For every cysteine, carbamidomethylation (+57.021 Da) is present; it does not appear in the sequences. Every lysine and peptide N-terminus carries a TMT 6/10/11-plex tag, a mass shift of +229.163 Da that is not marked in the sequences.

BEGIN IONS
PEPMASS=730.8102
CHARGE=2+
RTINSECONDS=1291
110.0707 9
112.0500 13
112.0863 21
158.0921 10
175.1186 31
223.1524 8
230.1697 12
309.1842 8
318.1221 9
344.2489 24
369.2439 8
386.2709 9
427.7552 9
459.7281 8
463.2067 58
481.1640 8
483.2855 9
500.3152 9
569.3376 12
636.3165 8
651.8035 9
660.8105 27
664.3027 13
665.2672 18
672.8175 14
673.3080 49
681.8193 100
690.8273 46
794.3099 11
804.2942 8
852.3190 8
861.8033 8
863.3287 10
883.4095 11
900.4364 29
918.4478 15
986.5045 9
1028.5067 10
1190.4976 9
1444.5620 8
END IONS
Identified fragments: 175.1186 y1; 463.2067 y3; 665.2672 y5; 794.3099 y6; 481.1640 y7 2+; 386.2709 b1; 500.3152 b2; 158.0921 y1-NH3; 318.1221 y2-NH3; 863.3287 y7-H3PO4; 483.2855 b2-NH3; 569.3376 b3-H3PO4; 900.4364 b6-H3PO4; 1028.5067 b7-H3PO4; 681.8193 prec-H3PO4 2+; 112.0863 imm R-NH3; 230.1697 tag ion
Proposed peptide: RNS[Phospho]ESDQCR (99%)
Monoisotopic mass: 1459.6078 Da; Bond coverage: 6 of 8; From protein: G kinase-anchoring protein 1 (GKAP1, Q5VSY0); Neutral mass: 1459.606 Da

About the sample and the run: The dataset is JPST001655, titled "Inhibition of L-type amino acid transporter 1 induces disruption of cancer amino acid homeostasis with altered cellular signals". The sample under study is from Homo sapiens. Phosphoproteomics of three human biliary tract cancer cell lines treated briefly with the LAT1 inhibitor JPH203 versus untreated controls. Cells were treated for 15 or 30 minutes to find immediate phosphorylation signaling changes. The sample: material: biliary tract cancer cells; strain: KKU-100; time: 15 min; extract: Fe(III)-IMAC phosphopeptide enrichment. Proteolysis was carried out with trypsin. MS used: Q Exactive.